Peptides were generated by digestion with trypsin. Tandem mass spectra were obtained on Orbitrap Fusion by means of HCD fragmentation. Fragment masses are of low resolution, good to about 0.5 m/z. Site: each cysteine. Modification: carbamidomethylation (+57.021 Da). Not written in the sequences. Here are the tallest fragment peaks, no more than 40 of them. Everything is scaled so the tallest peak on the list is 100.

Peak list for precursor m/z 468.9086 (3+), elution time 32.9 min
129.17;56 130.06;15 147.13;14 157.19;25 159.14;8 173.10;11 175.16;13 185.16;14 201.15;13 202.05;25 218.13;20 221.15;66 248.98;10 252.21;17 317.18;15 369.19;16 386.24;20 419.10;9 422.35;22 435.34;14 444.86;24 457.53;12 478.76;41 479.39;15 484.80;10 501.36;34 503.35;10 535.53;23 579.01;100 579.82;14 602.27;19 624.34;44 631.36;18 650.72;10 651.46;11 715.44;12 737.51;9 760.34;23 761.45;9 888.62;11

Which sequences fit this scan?
SNSDLKEWQVAK [confident]

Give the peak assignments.
147.13: y1
218.13: y2
317.18: y3
631.36: y5
760.34: y6
444.86: y7(2+)
501.36: y8(2+)
602.27: y10(2+)
202.05: b2
129.17: y1-H2O
159.14: immonium W
761.45: y6+i